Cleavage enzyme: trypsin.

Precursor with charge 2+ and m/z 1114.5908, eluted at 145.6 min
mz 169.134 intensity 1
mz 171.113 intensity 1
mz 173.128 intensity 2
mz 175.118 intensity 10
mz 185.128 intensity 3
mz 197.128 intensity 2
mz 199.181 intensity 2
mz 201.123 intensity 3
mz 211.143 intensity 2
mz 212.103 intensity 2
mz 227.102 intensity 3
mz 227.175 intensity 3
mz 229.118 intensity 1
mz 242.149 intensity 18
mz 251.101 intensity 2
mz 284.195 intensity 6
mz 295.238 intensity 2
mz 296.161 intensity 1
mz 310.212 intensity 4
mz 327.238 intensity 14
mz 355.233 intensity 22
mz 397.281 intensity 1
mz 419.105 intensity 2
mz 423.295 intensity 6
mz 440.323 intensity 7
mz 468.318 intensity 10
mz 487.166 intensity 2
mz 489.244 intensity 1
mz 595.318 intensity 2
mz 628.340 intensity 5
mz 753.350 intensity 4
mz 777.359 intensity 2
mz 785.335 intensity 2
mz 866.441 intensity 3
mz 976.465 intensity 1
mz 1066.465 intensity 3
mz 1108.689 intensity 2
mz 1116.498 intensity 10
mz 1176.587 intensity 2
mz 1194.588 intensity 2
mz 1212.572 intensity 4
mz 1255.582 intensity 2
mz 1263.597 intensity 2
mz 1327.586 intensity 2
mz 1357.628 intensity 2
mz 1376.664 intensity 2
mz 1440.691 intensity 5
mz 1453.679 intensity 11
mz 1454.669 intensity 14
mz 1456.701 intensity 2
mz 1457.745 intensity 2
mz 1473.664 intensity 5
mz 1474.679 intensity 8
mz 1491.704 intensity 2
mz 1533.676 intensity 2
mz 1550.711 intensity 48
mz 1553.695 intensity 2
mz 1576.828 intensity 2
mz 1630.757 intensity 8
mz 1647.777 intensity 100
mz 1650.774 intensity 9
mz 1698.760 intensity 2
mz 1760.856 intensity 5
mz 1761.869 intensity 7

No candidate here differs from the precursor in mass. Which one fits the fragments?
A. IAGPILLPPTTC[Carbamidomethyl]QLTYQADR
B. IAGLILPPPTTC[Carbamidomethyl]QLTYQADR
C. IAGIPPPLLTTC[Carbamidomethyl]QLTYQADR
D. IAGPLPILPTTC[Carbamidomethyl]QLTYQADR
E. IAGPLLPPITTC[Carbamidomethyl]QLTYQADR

B = IAGLILPPPTTC[Carbamidomethyl]QLTYQADR. Match counts for b and y ions: 9 for A, 13 for B, 8 for C, 8 for D and 7 for E.

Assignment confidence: 99%
Annotation: 171.113 = internal-GL, 175.118 = y1, 185.128 = b2, 199.181 = internal-LI-CO, 211.143 = internal-LP, 227.175 = internal-LI, 242.149 = b3, 284.195 = internal-GLI, 296.161 = internal-PPT, 327.238 = a4, 355.233 = b4, 397.281 = internal-GLIL, 440.323 = a5, 468.318 = b5, 489.244 = y4, 753.350 = y6, 866.441 = y7, 1255.582 = y10, 1453.679 = y12, 1533.676 = y13-NH3, 1550.711 = y13, 1630.757 = y14-NH3, 1647.777 = y14, 1760.856 = y15, 1761.869 = y15 M+1